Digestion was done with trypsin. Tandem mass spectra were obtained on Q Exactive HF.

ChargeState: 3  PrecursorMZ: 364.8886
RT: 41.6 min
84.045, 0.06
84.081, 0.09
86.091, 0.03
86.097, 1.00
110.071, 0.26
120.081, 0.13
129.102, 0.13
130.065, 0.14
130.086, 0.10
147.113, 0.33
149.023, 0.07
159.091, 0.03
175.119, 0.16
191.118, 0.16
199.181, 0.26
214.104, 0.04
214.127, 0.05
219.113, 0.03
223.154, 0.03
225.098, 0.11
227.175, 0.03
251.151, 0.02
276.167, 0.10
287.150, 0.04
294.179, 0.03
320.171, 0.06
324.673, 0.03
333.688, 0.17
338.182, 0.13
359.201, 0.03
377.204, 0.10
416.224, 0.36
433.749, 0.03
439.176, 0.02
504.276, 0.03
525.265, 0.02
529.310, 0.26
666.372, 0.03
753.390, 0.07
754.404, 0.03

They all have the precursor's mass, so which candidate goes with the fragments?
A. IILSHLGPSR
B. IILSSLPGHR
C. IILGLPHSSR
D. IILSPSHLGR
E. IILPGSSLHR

A, that is, IILSHLGPSR. Matched b and y ions stand at 10 for A, 7 for B, 5 for C, 7 for D and 5 for E.

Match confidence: secure
Explained peaks:
y1 175.119
y3 359.201
y4 416.224
y5 529.310
y6 666.372
y6++ 333.688
y7 753.390
y7++ 377.204
y8++ 433.749
b2 227.175
a2 199.181
int(HL-CO) 223.154
int(SH) 225.098
int(HL) 251.151
int(LSH-H2O) 320.171
int(LSH) 338.182
Imm-L/I 86.097
Imm-H 110.071